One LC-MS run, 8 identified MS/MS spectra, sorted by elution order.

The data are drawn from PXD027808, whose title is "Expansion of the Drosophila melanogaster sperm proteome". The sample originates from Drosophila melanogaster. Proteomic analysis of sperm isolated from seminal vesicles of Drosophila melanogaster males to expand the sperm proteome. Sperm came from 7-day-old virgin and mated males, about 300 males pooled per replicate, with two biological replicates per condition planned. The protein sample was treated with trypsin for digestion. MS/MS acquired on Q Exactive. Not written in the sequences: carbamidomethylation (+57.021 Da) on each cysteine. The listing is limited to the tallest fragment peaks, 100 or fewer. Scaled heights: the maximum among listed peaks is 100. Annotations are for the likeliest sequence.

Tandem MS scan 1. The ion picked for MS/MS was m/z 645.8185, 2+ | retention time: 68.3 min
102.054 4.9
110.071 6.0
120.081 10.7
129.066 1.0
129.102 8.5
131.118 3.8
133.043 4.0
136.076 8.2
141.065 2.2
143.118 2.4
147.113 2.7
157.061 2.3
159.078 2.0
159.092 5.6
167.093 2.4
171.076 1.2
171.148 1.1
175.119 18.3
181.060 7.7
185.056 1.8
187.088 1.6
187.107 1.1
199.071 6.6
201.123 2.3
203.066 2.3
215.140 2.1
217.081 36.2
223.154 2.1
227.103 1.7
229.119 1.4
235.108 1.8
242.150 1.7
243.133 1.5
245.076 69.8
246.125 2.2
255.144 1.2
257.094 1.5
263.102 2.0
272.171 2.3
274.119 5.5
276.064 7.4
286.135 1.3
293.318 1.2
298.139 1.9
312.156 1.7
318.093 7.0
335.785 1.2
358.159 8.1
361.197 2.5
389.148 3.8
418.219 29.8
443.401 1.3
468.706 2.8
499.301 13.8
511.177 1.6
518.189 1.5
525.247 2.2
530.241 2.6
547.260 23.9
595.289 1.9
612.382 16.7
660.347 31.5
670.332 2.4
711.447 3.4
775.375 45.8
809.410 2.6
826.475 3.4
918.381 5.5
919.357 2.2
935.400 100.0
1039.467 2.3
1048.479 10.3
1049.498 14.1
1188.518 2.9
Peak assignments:
immonium F	120.081
y1	175.119
b2-H2O	185.056
b2	203.066
y2-NH3	255.144
y2	272.171
b3	318.093
y5	499.301
y6	612.382
y7	711.447
y8	826.475
Rank 1: SDDFDVIGAVPR - 0.90
Likely also present: DEICDIEGWR (2+, m/z 646.78): b2 245.076, b3 358.159, y2 361.197, y3 418.219, b4 518.189, y4 547.260, y5 660.347, y6 775.375, y7 935.400

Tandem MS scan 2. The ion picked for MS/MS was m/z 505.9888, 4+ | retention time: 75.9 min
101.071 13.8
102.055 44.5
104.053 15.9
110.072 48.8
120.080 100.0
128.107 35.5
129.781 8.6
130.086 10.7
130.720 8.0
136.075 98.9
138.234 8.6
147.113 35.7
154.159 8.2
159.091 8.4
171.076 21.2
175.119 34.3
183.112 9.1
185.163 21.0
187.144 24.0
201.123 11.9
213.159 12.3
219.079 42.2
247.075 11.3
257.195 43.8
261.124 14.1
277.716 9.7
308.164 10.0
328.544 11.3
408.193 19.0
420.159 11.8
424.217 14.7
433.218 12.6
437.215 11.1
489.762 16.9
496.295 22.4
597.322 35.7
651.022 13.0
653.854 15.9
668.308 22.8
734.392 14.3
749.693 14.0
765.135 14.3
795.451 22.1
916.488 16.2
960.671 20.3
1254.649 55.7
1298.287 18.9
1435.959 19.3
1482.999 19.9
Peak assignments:
immonium E	102.055
immonium M	104.053
immonium H	110.072
immonium F	120.080
y1-NH3	130.086
immonium Y	136.075
y1	147.113
b2	261.124
b3	408.193
y7-H2O^2	424.217
y7^2	433.218
y8^2	489.762
b5	668.308
y6	734.392
Rank 1: IM[Oxidation]FPYEDMLMAHHLEK - 0.90

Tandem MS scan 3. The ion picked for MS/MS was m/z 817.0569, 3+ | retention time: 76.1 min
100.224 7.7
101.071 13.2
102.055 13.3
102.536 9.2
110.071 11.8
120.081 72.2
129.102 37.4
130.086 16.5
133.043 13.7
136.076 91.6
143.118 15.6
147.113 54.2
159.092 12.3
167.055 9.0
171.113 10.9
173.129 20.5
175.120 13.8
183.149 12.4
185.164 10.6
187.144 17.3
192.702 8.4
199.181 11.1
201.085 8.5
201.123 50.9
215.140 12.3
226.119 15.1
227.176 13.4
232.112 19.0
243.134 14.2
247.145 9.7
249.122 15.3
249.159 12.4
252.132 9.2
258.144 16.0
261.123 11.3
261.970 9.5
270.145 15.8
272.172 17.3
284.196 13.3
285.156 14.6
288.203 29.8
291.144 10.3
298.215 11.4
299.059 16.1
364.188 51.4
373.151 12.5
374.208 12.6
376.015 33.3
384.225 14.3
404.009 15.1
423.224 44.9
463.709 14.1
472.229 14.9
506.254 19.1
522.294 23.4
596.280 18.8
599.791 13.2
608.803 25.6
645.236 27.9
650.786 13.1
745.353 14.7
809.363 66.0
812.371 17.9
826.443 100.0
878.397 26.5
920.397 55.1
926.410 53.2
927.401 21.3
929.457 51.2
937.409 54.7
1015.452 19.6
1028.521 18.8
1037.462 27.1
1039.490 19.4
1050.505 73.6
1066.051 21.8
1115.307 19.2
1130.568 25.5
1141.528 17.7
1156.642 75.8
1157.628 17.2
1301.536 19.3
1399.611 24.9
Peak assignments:
immonium Q	101.071
immonium E	102.055
immonium F	120.081
y1-H2O	129.102
y1-NH3	130.086
immonium C(cam)	133.043
y1	147.113
immonium W	159.092
y2-H2O	258.144
internal-GGGI	285.156
y3	423.224
b9^2	463.709
b3	472.229
y4	522.294
b12^2	650.786
y7	809.363
b7	812.371
b16^2	878.397
y8-NH3	920.397
b9	926.410
y8	937.409
b10	1039.490
y9	1050.505
Rank 1: WERPEGGGGITCVLQDGDVFEK - 0.99

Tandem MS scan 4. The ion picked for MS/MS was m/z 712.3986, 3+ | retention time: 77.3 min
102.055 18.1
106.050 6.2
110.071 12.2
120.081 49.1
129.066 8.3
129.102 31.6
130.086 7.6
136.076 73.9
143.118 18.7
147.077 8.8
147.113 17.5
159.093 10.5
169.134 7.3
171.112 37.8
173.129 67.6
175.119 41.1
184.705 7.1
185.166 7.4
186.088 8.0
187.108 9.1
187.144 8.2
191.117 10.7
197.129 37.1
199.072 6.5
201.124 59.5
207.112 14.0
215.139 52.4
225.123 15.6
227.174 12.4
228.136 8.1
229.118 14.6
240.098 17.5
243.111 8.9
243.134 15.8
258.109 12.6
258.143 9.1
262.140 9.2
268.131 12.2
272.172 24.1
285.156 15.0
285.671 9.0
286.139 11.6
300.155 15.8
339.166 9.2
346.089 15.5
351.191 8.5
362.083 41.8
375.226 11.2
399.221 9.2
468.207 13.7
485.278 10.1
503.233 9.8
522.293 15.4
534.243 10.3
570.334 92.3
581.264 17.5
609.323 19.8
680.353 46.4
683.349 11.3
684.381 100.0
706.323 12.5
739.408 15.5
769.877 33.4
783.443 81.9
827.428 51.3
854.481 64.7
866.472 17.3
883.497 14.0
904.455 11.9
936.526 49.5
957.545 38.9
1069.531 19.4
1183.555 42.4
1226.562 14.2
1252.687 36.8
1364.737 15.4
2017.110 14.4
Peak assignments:
immonium E	102.055
a2	173.129
y1	175.119
b2	201.124
internal-PTS-H2O	268.131
internal-VNA	285.156
y5^2	285.671
internal-PTS	286.139
internal-GLE	300.155
internal-GLEV	399.221
b5	485.278
y5	570.334
y6	684.381
y7	783.443
y8	854.481
b9-NH3	866.472
b9	883.497
y12	1252.687
Rank 1: SIVNAGLEVPTSIAVNPQLGR - 0.90

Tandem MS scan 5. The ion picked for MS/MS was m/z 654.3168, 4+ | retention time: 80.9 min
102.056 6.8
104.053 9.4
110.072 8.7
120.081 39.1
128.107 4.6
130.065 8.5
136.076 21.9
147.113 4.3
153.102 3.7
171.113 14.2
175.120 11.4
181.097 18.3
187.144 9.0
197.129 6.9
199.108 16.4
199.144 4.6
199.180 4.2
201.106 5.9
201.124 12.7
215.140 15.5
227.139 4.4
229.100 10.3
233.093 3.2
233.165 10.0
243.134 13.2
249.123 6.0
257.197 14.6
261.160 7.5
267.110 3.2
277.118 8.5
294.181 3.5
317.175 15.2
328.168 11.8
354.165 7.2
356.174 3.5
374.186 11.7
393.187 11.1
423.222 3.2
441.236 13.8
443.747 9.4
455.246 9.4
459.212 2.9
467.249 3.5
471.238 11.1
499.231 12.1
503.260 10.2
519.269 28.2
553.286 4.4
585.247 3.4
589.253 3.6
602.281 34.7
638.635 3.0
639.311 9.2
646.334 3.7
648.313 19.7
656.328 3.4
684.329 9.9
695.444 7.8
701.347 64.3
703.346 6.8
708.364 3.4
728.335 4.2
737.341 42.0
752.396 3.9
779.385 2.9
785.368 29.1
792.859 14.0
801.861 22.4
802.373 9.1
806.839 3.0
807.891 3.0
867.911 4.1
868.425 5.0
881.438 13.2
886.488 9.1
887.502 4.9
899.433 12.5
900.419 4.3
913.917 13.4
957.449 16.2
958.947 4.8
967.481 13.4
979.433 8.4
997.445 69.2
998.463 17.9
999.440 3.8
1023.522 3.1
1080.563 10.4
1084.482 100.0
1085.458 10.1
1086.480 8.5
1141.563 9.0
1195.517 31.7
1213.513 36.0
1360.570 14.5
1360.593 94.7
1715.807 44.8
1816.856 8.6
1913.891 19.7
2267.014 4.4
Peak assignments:
immonium E	102.056
immonium M	104.053
immonium H	110.072
immonium F	120.081
internal-PT-CO	171.113
y1	175.120
internal-PT-H2O	181.097
internal-TL-CO	187.144
internal-VP	197.129
internal-PT	199.108
internal-MP-CO	201.106
internal-TL	215.140
internal-MP	229.100
internal-LF-CO	233.165
internal-LE	243.134
internal-FE-CO	249.123
internal-LF	261.160
internal-HE	267.110
internal-FE	277.118
internal-PMV	328.168
b3-H2O	356.174
b3	374.186
y6^2	393.187
internal-PTLE	441.236
internal-MPMV	459.212
b4	471.238
y8^2	499.231
y4	519.269
b5-NH3	585.247
b5	602.281
y16^3	638.635
y5	648.313
b17^3	656.328
b6-NH3	684.329
b6	701.347
y12-H2O^2	728.335
y12^2	737.341
y6	785.368
y13-H2O^2	792.859
y13^2	801.861
b8-H2O	881.438
b8	899.433
y15-NH3^2	900.419
y16^2	957.449
y8-H2O	979.433
y8	997.445
y17-NH3^2	998.463
y9	1084.482
b10	1141.563
y10-H2O	1195.517
y10	1213.513
y11	1360.593
y14	1715.807
y15	1816.856
y16	1913.891
Rank 1: KNMPMVPTLELFESPDHEGWTR - 0.99

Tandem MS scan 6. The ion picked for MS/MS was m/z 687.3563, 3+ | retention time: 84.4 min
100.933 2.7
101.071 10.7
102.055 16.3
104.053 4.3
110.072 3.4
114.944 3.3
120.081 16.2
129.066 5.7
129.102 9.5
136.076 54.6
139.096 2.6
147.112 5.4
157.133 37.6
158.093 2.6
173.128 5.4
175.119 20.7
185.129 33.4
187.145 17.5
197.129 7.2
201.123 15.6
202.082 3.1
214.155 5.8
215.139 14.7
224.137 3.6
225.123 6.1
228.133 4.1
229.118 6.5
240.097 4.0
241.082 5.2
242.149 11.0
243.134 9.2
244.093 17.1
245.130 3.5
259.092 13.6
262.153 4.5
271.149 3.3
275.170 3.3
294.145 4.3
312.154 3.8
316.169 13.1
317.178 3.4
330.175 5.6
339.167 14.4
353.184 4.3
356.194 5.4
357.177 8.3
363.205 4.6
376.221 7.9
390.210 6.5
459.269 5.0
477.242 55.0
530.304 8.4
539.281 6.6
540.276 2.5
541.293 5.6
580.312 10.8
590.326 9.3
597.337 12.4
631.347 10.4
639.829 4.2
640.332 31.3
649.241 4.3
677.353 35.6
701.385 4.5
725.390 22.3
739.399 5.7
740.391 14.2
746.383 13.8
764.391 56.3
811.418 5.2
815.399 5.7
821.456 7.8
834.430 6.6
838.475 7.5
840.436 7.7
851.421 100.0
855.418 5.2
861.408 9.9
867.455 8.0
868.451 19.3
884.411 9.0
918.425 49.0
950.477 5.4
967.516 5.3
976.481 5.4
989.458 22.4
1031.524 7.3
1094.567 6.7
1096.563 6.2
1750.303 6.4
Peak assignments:
a1	101.071
immonium E	102.055
y1-NH3	158.093
internal-LS-CO	173.128
y1	175.119
internal-LS	201.123
a2	214.155
internal-LE-CO	215.139
b2-H2O	224.137
b2-NH3	225.123
internal-LN	228.133
internal-EE-H2O	241.082
b2	242.149
internal-LE	243.134
internal-EE	259.092
y2	262.153
y6-H2O^2	330.175
b3-NH3	339.167
b3	356.194
y3	390.210
y4	477.242
b5-NH3	580.312
y5	590.326
b5	597.337
y6	677.353
b6	725.390
y7-H2O	746.383
y7	764.391
b7-NH3	821.456
b7	838.475
y8	851.421
b8	967.516
b9	1096.563
Rank 1: QLNLQQLEELSSSLSQSR - 0.99

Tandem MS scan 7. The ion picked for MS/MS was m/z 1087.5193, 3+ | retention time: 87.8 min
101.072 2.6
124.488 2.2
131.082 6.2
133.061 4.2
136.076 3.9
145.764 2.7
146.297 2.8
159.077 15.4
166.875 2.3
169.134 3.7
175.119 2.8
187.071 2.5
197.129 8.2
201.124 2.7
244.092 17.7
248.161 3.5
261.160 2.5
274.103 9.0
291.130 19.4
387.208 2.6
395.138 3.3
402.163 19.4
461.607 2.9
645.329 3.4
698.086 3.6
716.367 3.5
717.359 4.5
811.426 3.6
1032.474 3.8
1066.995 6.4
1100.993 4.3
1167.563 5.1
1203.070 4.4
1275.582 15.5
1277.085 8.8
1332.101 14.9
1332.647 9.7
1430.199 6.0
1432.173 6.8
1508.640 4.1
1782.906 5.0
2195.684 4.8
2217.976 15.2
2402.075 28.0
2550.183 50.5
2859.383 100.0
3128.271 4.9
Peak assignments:
immonium Q	101.072
a2	131.082
immonium Y	136.076
b2	159.077
internal-PV-CO	169.134
internal-AD	187.071
internal-PV	197.129
internal-LS	201.124
internal-DQ	244.092
y2	248.161
internal-IF	261.160
b3	274.103
b4	402.163
y5	645.329
y6	716.367
y19-H2O^2	1100.993
y22^2	1275.582
y25^2	1430.199
y13	1508.640
y22	2550.183
y25	2859.383
Rank 1: SADQPVIFALSRPLEQTECSAEDAFSYTK - 0.90

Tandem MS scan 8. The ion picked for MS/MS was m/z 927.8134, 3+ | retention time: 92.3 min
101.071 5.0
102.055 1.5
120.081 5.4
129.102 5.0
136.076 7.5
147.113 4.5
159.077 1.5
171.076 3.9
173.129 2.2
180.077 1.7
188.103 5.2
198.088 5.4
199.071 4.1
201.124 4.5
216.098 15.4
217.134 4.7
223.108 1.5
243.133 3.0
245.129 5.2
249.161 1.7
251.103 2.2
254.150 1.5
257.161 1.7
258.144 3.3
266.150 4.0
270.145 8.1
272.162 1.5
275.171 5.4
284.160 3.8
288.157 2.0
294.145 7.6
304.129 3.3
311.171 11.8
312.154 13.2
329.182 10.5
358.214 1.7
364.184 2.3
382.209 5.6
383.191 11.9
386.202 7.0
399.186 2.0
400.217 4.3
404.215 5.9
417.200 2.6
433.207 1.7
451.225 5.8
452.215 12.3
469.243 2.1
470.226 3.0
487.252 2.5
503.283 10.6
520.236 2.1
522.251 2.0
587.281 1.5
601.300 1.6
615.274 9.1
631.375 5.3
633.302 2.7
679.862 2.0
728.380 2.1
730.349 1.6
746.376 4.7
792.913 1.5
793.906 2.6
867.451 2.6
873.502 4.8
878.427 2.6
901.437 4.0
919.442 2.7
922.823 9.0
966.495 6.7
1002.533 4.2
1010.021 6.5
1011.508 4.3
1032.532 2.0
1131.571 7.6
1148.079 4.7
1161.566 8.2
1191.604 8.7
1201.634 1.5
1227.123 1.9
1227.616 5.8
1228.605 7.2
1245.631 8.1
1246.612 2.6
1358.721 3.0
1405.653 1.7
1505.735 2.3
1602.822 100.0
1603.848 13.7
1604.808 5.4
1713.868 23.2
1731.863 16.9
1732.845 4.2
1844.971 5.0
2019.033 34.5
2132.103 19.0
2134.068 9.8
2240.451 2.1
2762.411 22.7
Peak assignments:
a1	101.071
immonium E	102.055
immonium F	120.081
y1-H2O	129.102
immonium Y	136.076
y1	147.113
internal-AS	159.077
internal-SI-CO	173.129
a2	188.103
b2-H2O	198.088
b2-NH3	199.071
internal-SI	201.124
b2	216.098
internal-PF-CO	217.134
internal-SY-CO	223.108
internal-IE	243.133
internal-PF	245.129
internal-SY	251.103
internal-SIA-H2O	254.150
y2-H2O	257.161
y2-NH3	258.144
internal-LSS-H2O	270.145
internal-SIA	272.162
y2	275.171
internal-LSS	288.157
b3-H2O	311.171
b3-NH3	312.154
b3	329.182
internal-PFL	358.214
internal-SYL	364.184
b4-H2O	382.209
b4-NH3	383.191
y3-H2O	386.202
b4	400.217
y3	404.215
internal-SSIE	417.200
b5-H2O	469.243
b5-NH3	470.226
b5	487.252
y4	503.283
internal-PFLNE	601.300
y5	631.375
y11^2	679.862
b7-NH3	746.376
y13-H2O^2	792.913
y7	873.502
b9-H2O	919.442
y16^2	966.495
y8	1002.533
y17^2	1010.021
b10-H2O	1032.532
y9	1131.571
y19^2	1148.079
b11-H2O	1161.566
y20^2	1191.604
y21^2	1227.123
y10-H2O	1227.616
y10-NH3	1228.605
y10	1245.631
y11	1358.721
y13	1602.822
y14-H2O	1713.868
y14	1731.863
y15	1844.971
y17	2019.033
y18	2132.103
Rank 1: QSIASYLSSIEPFLNEEELKVEQK - 0.99